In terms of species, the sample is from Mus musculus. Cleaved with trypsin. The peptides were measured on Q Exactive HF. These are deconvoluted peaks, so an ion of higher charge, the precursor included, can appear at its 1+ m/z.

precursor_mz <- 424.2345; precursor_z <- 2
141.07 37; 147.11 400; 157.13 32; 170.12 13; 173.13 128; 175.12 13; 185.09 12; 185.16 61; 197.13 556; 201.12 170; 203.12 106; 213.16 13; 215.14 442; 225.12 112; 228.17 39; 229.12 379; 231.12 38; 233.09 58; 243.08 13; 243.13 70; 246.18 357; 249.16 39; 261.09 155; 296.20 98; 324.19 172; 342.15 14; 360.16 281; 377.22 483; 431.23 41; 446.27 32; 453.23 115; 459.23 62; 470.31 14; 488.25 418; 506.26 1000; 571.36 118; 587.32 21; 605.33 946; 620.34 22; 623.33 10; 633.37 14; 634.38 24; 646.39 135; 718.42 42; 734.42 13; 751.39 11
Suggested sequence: ELVEMVK [99%]
Chemical formula: C37H66N8O12S | Calculated monoisotopic mass: 846.4521 Da | Precursor error: +2.8 ppm | Intensity explained: 81% | Bonds covered: 6 of 6 | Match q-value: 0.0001 | Protein: DnaJ homolog subfamily C member 2 (Dnajc2, P54103) | Location: 598-604 | Protein's organism: Mus musculus | Precursor neutral mass: 846.454 Da | Residues the ladder does not order: none
Annotated peaks: 147.11 y1 | 246.18 y2 | 377.22 y3 | 506.26 y4 | 605.33 y5 | 718.42 y6 | 243.13 b2 | 228.17 y2-H2O | 488.25 y4-H2O | 587.32 y5-H2O | 225.12 b2-H2O | 324.19 b3-H2O | 453.23 b4-H2O | 215.14 a2 | 185.16 int(LV-CO) | 201.12 int(VE-CO) | 203.12 int(MV-CO) | 213.16 int(LV) | 229.12 int(VE) | 231.12 int(MV) | 233.09 int(EM-CO) | 243.08 int(EM-H2O) | 261.09 int(EM) | 342.15 int(VEM-H2O) | 360.16 int(VEM) | 459.23 int(VEMV)